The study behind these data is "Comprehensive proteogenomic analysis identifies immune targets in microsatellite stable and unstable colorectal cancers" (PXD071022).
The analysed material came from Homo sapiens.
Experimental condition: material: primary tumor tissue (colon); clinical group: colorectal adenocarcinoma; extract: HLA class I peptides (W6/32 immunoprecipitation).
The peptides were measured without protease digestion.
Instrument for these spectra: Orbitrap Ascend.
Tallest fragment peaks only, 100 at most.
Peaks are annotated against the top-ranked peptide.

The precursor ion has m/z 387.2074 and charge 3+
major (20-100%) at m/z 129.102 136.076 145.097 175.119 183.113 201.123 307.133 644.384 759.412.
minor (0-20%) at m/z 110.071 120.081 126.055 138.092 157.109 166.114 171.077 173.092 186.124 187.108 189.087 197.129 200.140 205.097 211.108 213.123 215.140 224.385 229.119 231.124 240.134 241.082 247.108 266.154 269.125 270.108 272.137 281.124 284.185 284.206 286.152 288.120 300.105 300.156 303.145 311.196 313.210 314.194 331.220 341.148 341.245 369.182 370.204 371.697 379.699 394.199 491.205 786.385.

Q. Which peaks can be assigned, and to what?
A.
157.109: y(1)-H2O
166.114: y(2) 2+
175.119: y(1)
201.123: a(2)
211.108: b(2)-H2O
229.119: b(2)
266.154: y(4) 2+
270.108: TAD-H2O internal
288.120: TAD internal
300.156: ADL internal
313.210: y(2)-H2O
314.194: y(2)-NH3
331.220: y(2)
371.697: y(6)-NH3 2+
644.384: y(5)
759.412: y(6)

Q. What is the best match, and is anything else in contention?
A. EVTADLAERR (prob. 98%)

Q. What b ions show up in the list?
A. b2.